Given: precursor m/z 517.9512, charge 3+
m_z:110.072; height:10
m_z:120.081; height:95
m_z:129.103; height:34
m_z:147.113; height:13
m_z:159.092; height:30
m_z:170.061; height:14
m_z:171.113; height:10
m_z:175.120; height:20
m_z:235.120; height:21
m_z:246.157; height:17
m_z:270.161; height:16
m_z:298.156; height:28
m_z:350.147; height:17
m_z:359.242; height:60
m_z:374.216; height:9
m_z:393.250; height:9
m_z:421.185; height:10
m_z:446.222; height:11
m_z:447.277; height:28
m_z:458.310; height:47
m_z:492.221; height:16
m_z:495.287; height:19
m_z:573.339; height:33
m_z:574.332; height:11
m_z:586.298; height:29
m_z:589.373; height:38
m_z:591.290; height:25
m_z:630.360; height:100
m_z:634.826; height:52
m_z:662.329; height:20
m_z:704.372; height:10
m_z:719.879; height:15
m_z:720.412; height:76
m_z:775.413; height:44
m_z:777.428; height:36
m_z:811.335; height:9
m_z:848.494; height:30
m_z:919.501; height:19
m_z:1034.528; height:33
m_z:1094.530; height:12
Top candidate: LGLPHDAAFGDVIAR (near certain)
Modifications: none
Elemental formula: C70H110N20O20
Calculated monoisotopic mass: 1550.8205 Da
Explained intensity: 63%
Backbone bonds with an ion: 14 of 14
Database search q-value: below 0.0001
Protein: CgeB family protein (DVU_1465, Q72C19)
Peaks accounted for: y1+ at 175.12 | y2+ at 246.16 | y3+ at 359.24 | y4+ at 458.31 | y5+ at 573.34 | y6+ at 630.36 | y7+ at 777.43 | y9+ at 919.50 | y10+ at 1034.53 | y11++ at 586.30 | y12++ at 634.83 | y14++ at 719.88 | b2+ at 171.11 | b7+ at 704.37 | b8+ at 775.41 | b11+ at 1094.53 | internal-PH at 235.12 | internal-PHD at 350.15 | internal-PHDA at 421.19 | internal-PHDAA at 492.22 | imm(H) at 110.07 | imm(F) at 120.08

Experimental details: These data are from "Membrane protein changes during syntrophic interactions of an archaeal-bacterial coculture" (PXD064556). The study covers Nitratidesulfovibrio vulgaris str. Hildenborough and Methanococcus maripaludis S2. Recorded for this sample: material: whole cells; medium: CCMA medium, anaerobic, 37 °C; time: stationary phase. Peptides were produced with trypsin as the protease. The instrument in this experiment was Orbitrap Exploris 480; ions were fragmented by HCD.